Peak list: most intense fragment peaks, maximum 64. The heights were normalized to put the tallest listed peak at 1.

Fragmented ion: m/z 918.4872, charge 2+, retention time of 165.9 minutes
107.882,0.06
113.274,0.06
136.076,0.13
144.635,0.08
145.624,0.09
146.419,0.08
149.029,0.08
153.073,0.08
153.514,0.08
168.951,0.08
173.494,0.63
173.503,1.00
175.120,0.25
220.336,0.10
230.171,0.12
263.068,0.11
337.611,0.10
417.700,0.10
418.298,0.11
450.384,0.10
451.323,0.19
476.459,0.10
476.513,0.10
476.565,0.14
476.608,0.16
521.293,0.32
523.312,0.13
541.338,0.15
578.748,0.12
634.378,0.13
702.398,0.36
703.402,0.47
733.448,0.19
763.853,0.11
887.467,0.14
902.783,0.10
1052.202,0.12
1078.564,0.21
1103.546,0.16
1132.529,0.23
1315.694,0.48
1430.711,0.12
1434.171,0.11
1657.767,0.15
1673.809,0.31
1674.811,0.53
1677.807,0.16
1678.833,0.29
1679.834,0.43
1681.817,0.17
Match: (tmtpro)-TDLVSEEELNNLR (confidence 0.99)
Mods: a TMTpro tag on the N-terminus
Chemical formula: C71[13C]7H131N19[15N]2O29
Theoretical neutral mass: 1834.9597 Da
Mass error: +0.1 ppm
Intensity explained: 20%
Bond coverage: 7 of 12
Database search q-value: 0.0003
From protein: Zinc-regulated GTPase metalloprotein activator 1 (Zng1, Q8VEH6)
Location: 203-215
Species: Mus musculus
Order not fixed by the main ion series: S5-E6, E8-L12
Identified fragments:
107.882,0.06 = unassigned
113.274,0.06 = unassigned
136.076,0.13 = unassigned
144.635,0.08 = unassigned
145.624,0.09 = unassigned
146.419,0.08 = unassigned
149.029,0.08 = unassigned
153.073,0.08 = unassigned
153.514,0.08 = unassigned
168.951,0.08 = unassigned
173.494,0.63 = unassigned
173.503,1.00 = unassigned
175.120,0.25 = y1
220.336,0.10 = unassigned
230.171,0.12 = unassigned
263.068,0.11 = unassigned
337.611,0.10 = unassigned
417.700,0.10 = unassigned
418.298,0.11 = unassigned
450.384,0.10 = unassigned
451.323,0.19 = unassigned
476.459,0.10 = unassigned
476.513,0.10 = unassigned
476.565,0.14 = unassigned
476.608,0.16 = unassigned
521.293,0.32 = b2
523.312,0.13 = unassigned
541.338,0.15 = unassigned
578.748,0.12 = unassigned
634.378,0.13 = b3
702.398,0.36 = unassigned
703.402,0.47 = unassigned
733.448,0.19 = b4
763.853,0.11 = unassigned
887.467,0.14 = y7
902.783,0.10 = unassigned
1052.202,0.12 = unassigned
1078.564,0.21 = b7
1103.546,0.16 = y9
1132.529,0.23 = unassigned
1315.694,0.48 = y11
1430.711,0.12 = y12
1434.171,0.11 = unassigned
1657.767,0.15 = unassigned
1673.809,0.31 = unassigned
1674.811,0.53 = unassigned
1677.807,0.16 = unassigned
1678.833,0.29 = unassigned
1679.834,0.43 = unassigned
1681.817,0.17 = unassigned

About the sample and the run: Taxon: Mus musculus. Proteolysis: trypsin. Instrument = Orbitrap Fusion; fragmentation = HCD.